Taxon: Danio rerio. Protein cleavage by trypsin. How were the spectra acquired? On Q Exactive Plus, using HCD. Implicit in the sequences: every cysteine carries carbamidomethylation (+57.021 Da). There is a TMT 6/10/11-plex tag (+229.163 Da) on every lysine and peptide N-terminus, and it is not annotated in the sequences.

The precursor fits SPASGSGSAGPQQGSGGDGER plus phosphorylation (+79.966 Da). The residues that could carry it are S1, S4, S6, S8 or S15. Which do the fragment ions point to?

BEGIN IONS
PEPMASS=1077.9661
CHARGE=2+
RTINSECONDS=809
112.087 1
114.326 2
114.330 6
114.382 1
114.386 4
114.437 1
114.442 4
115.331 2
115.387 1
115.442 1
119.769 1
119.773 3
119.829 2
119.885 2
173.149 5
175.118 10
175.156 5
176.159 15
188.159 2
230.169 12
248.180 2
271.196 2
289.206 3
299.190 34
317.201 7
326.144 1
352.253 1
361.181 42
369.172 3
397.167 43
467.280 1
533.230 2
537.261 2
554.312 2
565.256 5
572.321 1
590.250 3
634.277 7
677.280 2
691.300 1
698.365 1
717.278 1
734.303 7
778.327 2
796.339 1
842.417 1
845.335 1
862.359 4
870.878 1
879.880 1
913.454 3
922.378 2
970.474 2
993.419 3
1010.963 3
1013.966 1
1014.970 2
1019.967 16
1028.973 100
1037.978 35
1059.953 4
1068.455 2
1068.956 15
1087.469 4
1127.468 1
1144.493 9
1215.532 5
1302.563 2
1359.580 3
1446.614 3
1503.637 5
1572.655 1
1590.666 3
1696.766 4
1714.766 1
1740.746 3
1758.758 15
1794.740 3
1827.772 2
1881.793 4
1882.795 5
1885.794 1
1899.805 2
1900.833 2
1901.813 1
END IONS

Result: site S1, S(+79.97)PASGSGSAGPQQGSGGDGER. Judged by b1 at 397.167, b3 at 565.256 and y20 at 1758.758, the fit is to S1 and not to S4. Take b1 at 397.167, b3 at 565.256 and y20 at 1758.758: this evidence fits S1 and not S6. On the basis of b1 at 397.167, b3 at 565.256 and y20 at 1758.758, the site that fits is S1, not S8.

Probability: 99%
Marked peaks: {"R-NH3 immonium": 112.087, "y1": 175.118, "intact tag": 230.169, "y3": 361.181, "a1": 369.172, "b1": 397.167, "b3-H3PO4": 467.280, "y5": 533.230, "a3": 537.261, "b4-H3PO4": 554.312, "b3": 565.256, "y6": 590.250, "b4-H2O": 634.277, "y7": 677.280, "b5-H2O": 691.300, "b6-H3PO4": 698.365, "y8-NH3": 717.278, "y8": 734.303, "b6-H2O": 778.327, "b6": 796.339, "b8-H3PO4": 842.417, "y9-NH3": 845.335, "y9": 862.359, "y20-H2O++": 870.878, "y20++": 879.880, "b9-H3PO4": 913.454, "b8-H2O": 922.378, "b10-H3PO4": 970.474, "b9-H2O": 993.419, "precursor-H3PO4++": 1028.973, "b10": 1068.455, "precursor-H2O++": 1068.956, "y11": 1087.469, "y12-NH3": 1127.468, "y12": 1144.493, "y13": 1215.532, "y14": 1302.563, "y15": 1359.580, "y16": 1446.614, "y17": 1503.637, "y18-H2O": 1572.655, "y18": 1590.666, "b18-H3PO4": 1696.766, "y20-H2O": 1740.746, "y20": 1758.758, "b18": 1794.740}